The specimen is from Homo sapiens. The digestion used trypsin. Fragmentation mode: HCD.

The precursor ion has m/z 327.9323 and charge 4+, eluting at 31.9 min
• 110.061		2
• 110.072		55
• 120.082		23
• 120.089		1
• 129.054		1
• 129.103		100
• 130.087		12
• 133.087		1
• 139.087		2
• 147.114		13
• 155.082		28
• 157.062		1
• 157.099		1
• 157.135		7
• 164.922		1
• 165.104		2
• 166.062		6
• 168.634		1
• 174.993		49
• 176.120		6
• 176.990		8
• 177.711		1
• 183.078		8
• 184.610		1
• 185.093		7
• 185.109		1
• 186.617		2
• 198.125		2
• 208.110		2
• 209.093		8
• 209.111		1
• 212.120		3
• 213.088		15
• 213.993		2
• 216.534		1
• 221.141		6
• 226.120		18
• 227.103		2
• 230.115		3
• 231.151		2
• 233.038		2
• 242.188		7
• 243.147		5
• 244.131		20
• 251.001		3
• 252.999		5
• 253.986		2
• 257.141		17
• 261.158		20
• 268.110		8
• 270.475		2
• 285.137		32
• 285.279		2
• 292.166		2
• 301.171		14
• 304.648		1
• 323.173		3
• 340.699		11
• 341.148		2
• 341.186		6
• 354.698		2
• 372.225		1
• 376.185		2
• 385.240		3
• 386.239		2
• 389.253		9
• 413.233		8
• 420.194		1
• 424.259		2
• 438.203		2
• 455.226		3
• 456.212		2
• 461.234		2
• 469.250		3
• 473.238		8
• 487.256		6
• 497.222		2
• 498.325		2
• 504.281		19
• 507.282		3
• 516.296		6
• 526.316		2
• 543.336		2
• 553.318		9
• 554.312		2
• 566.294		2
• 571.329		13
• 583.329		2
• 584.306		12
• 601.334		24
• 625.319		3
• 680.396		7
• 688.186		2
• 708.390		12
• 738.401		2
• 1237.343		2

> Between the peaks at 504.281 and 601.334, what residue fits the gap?
Measured gap 97.053 versus residue mass 97.053: a match to proline (P).

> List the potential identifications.
[Gln->pyro-Glu]-QALKFHPDKNK
Chance of being right: 99%

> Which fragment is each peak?
  129.103 y1-H2O
  110.072 imm(H)
  285.137 int FH
  155.082 a2
  601.334 y5
  120.082 imm(F)
  261.158 y2
  244.131 y2-NH3
  504.281 y4
  257.141 int FH-CO
  213.088 int PD
  301.171 y5++
  571.329 b5
  147.114 y1
  130.087 y1-NH3
  708.390 b6
  584.306 y5-NH3
  553.318 b5-H2O
  389.253 y3
  413.233 int KFH
  183.078 b2
  242.188 int LK
  185.093 int PD-CO
  680.396 a6
  341.186 int PDK
  487.256 y4-NH3
  243.147 y2-H2O
  455.226 int PDKN
  507.282 y8++
  738.401 y6
  583.329 y5-H2O
  424.259 b4
  292.166 y5-H2O++
  497.222 int FHPD
  186.617 y3-NH3++
  543.336 a5
  526.316 int LKFH
  354.698 b6++
  372.225 y3-NH3